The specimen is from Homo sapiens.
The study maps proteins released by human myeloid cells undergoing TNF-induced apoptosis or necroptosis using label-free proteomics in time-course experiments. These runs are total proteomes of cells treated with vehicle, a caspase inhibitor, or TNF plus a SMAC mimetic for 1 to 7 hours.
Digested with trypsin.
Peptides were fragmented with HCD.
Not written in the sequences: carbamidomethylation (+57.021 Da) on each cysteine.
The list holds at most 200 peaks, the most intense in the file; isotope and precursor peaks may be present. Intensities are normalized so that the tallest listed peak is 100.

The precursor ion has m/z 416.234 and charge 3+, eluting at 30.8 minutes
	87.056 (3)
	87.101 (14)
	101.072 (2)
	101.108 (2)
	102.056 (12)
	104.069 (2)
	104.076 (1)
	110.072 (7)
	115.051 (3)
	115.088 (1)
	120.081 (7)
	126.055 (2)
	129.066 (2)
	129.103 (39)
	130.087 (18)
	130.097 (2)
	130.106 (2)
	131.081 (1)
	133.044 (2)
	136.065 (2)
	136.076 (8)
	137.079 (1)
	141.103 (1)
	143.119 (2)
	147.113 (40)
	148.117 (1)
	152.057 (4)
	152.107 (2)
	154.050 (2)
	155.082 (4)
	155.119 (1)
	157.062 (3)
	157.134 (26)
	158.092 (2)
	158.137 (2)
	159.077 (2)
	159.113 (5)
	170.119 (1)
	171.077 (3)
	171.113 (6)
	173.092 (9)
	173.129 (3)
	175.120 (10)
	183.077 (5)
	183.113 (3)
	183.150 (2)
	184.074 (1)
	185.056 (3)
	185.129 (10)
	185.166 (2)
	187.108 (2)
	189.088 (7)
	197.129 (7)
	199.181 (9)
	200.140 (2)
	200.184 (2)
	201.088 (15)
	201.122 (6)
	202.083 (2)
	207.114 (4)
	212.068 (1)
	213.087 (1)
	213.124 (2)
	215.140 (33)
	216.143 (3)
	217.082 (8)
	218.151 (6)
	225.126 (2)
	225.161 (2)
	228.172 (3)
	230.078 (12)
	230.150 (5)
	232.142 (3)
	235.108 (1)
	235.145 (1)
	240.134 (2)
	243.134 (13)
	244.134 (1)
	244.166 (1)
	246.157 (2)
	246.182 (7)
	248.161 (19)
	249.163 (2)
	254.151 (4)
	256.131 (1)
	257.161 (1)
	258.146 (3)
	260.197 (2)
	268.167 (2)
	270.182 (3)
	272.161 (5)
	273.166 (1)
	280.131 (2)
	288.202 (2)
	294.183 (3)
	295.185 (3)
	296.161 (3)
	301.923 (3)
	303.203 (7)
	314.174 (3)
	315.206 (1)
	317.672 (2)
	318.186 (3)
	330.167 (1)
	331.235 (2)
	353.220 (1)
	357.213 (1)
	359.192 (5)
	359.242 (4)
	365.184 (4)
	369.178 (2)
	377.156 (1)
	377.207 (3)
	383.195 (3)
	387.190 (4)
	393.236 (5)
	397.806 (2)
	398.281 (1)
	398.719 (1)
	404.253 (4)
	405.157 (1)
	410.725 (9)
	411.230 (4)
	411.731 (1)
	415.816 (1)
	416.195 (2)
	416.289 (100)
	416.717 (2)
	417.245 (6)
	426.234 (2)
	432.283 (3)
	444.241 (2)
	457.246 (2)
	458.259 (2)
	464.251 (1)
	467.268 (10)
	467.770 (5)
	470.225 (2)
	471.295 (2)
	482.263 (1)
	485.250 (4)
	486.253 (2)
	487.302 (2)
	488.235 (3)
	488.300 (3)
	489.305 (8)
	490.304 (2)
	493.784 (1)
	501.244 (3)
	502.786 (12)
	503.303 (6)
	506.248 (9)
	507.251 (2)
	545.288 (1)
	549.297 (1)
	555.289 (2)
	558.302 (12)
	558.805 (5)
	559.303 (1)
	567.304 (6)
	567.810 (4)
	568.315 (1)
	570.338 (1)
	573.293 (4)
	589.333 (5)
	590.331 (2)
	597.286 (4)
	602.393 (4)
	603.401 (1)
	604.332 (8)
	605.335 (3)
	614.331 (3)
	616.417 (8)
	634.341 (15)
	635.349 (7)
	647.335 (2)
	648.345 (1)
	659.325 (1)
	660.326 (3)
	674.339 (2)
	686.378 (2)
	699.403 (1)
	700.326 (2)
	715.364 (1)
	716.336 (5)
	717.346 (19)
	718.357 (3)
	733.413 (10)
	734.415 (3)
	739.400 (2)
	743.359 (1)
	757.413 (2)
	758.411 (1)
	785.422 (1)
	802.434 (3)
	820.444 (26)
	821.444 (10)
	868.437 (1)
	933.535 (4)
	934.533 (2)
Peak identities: y1 +K (147.113); y2 +T (248.161); y3 +E (377.207); y4 +E (506.248); y5 +K (634.341); y5^2+ (317.672); y6 +V (733.413); y7 +S (820.444); y7^2+ (410.725); y8 +L (933.535); y8^2+ (467.268); y9^2+ +A (502.786); y10^2+ +E (567.304); b2 +LE (243.134); b3 +A (314.174); y1-H2O (129.103); y1-NH3 (130.087); y2-H2O (230.150); y3-H2O (359.192); y4-H2O (488.235); y7-H2O (802.434); y8-H2O^2+ (458.259); y9-H2O^2+ (493.784); y10-H2O^2+ (558.302); b2-H2O (225.126); b3-H2O (296.161); a2 (215.140); internal ALS-H2O (254.151); internal ALS (272.161); internal SVK (315.206); internal VKE (357.213); internal KEE-H2O (369.178); internal KEE (387.190); internal VKEE (486.253); Imm-K (101.108); Imm-E (102.056); y1-H2O M+1 (130.106); y1 M+1 (148.117); a2 M+1 (216.143); y2 M+1 (249.163); internal ALS M+1 (273.166); y7^2+ M+1 (411.230); y7^2+ M+2 (411.731); y8^2+ M+1 (467.770); y4 M+1 (507.251); y10-H2O^2+ M+1 (558.805); y10-H2O^2+ M+2 (559.303); y10^2+ M+1 (567.810); y10^2+ M+2 (568.315); y5 M+1 (635.349); y6 M+1 (734.415); y7 M+1 (821.444); y8 M+1 (934.533)
Candidate: LEALSVKEETK, 99%
Modified residues: none
Elemental formula: C54H95N13O20
Theoretical neutral mass: 1245.6816 Da
Bonds covered: 10 of 10
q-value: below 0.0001
Species: Homo sapiens
Residues the ladder does not order: none